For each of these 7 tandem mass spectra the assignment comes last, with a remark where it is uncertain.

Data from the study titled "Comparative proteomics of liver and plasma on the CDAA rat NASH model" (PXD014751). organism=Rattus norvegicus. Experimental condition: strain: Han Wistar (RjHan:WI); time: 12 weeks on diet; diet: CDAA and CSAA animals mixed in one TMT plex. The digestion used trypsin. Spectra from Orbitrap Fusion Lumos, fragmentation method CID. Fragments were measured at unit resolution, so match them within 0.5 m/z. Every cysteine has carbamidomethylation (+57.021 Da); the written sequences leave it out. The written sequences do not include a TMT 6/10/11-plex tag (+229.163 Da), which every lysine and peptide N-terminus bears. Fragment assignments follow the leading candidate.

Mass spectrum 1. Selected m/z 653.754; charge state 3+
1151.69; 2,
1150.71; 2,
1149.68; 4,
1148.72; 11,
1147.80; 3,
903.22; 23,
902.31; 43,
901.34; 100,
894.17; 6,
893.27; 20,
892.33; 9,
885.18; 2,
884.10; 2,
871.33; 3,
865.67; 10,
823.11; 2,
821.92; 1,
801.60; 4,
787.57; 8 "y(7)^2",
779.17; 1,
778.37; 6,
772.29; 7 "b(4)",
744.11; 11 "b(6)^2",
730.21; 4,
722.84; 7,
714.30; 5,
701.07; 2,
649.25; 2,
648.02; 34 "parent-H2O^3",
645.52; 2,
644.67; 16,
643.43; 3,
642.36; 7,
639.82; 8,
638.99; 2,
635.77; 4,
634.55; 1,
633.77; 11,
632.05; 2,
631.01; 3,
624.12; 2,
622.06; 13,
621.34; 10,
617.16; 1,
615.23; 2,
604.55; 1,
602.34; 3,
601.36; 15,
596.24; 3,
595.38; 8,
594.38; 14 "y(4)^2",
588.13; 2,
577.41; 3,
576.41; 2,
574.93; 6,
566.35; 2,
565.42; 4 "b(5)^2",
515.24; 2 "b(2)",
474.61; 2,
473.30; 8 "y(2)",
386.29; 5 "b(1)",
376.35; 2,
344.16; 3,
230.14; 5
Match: REQEKKPK
Confidence in the match: 0.99
Other contenders: none in contention
Measured neutral mass: 1958.240 Da

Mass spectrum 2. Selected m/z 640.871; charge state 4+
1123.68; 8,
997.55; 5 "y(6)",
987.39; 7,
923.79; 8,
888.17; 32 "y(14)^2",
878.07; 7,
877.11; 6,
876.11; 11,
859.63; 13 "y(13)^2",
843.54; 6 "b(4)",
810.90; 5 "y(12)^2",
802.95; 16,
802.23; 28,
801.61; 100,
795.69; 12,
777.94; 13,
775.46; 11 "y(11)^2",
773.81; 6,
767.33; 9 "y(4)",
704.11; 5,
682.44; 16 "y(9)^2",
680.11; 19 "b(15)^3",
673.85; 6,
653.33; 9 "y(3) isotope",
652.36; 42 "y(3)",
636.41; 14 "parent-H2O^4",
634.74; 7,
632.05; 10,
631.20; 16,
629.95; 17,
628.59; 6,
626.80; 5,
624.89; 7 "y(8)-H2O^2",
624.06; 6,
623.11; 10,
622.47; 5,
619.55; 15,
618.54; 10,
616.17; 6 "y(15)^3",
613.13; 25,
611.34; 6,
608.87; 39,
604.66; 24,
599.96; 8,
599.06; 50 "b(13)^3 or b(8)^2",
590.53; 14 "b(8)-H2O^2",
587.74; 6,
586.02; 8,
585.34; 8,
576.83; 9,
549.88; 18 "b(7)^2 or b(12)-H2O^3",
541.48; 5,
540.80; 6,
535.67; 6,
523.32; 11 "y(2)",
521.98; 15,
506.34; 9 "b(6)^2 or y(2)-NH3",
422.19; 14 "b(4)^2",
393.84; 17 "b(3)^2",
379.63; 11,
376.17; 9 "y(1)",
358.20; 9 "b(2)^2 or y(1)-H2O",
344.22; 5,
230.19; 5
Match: KQAGPASVPLRTEDEFK
Confidence in the match: 0.99
Other contenders: none in contention
Measured neutral mass: 2559.455 Da

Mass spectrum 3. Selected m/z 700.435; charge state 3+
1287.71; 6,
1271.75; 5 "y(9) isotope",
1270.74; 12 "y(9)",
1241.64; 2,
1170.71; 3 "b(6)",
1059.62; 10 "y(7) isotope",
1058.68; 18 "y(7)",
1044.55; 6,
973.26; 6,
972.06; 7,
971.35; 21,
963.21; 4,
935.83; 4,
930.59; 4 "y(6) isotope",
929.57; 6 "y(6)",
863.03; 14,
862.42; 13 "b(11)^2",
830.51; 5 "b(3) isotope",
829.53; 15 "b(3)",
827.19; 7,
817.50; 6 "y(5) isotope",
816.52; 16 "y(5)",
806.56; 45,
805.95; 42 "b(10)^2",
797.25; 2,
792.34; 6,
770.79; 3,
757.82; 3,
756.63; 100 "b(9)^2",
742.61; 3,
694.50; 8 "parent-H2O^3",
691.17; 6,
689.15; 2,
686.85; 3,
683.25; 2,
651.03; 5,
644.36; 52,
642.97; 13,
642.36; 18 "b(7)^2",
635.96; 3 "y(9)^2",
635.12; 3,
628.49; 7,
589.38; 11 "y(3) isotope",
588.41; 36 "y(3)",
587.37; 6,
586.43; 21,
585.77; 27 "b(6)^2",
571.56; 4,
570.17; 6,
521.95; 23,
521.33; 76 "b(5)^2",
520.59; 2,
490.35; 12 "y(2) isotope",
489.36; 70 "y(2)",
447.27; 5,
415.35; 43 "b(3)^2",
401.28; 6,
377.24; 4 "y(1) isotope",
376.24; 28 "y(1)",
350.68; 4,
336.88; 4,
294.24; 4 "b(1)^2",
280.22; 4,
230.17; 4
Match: KLEPDELDLVLK
Confidence in the match: 0.99
Other contenders: none in contention
Measured neutral mass: 2098.283 Da

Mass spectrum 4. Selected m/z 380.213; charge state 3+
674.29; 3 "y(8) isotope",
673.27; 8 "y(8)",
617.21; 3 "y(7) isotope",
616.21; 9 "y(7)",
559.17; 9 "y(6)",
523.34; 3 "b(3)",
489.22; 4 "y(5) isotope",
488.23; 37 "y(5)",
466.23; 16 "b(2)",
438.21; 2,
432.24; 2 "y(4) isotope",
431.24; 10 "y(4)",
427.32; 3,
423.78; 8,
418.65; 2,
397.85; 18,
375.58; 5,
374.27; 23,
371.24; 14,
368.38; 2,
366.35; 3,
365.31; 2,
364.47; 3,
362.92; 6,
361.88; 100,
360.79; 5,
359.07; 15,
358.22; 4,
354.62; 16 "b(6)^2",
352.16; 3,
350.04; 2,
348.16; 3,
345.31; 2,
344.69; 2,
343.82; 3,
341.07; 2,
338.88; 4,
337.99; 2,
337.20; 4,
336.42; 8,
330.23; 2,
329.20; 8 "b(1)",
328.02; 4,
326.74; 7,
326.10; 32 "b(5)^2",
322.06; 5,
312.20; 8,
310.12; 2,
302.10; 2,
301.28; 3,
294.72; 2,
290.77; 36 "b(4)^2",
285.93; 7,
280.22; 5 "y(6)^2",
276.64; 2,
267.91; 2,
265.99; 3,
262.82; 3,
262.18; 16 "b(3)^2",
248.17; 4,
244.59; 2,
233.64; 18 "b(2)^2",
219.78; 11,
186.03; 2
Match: VHGGAGGAQR
Confidence in the match: 0.99
Other contenders: none in contention
Measured neutral mass: 1137.617 Da

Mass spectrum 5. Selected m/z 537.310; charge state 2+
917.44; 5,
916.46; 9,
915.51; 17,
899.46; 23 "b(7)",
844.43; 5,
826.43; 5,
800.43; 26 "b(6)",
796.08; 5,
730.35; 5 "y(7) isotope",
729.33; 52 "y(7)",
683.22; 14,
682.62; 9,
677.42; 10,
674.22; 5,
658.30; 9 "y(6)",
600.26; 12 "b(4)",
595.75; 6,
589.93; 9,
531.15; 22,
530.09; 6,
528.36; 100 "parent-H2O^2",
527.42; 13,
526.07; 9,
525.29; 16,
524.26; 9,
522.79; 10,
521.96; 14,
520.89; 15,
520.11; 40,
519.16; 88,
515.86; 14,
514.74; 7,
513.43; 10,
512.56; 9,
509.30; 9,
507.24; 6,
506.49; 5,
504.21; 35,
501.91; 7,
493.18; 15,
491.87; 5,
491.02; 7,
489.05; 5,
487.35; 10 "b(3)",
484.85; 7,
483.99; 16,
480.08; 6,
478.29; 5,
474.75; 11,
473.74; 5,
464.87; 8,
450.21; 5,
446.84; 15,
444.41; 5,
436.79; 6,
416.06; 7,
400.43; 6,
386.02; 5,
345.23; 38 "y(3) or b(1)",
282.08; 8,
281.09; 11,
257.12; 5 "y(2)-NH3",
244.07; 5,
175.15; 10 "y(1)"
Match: DAALEAVR
Confidence in the match: 0.98
Other contenders: none in contention
Measured neutral mass: 1072.605 Da

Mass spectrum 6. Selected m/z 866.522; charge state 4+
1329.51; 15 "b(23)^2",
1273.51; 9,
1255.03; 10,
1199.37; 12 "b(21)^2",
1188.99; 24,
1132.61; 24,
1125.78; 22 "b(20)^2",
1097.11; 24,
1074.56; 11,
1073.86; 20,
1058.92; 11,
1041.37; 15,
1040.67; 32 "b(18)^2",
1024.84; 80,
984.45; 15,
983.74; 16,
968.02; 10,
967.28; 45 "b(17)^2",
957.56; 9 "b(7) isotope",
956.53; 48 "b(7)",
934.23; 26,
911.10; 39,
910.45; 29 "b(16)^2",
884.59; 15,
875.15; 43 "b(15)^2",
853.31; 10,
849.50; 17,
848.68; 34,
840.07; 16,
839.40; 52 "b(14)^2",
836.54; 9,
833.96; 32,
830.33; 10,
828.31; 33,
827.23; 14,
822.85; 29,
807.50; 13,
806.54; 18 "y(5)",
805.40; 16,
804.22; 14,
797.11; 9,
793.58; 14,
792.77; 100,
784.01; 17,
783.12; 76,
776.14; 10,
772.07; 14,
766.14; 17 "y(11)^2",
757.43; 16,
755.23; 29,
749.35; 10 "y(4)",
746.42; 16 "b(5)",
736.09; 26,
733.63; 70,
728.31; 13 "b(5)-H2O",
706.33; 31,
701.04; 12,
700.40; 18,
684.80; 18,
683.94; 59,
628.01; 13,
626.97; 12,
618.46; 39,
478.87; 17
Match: DNVTSPLPSLLVVIAAIFIGFFLGKFIL
Confidence in the match: 0.60
Other contenders: none in contention
Measured neutral mass: 3462.059 Da

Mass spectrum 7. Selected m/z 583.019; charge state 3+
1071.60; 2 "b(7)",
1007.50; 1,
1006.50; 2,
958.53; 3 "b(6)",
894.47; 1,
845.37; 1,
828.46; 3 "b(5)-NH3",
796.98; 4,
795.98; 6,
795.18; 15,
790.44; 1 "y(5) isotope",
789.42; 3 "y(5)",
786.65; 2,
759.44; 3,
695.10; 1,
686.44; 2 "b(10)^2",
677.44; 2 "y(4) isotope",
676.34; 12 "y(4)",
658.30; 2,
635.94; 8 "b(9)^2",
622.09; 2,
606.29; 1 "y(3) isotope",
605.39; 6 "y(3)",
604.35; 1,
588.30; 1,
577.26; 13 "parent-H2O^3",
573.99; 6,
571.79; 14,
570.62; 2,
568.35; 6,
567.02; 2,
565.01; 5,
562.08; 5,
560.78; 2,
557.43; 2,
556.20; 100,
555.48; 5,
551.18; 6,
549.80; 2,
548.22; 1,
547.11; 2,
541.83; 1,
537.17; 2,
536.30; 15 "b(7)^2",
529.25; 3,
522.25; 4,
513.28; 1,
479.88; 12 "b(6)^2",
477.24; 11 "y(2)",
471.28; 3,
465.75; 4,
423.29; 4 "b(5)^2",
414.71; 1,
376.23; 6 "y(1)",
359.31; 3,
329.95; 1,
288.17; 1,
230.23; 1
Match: TRTEQLIAQTK
Confidence in the match: 0.99
Other contenders: none in contention
Measured neutral mass: 1746.035 Da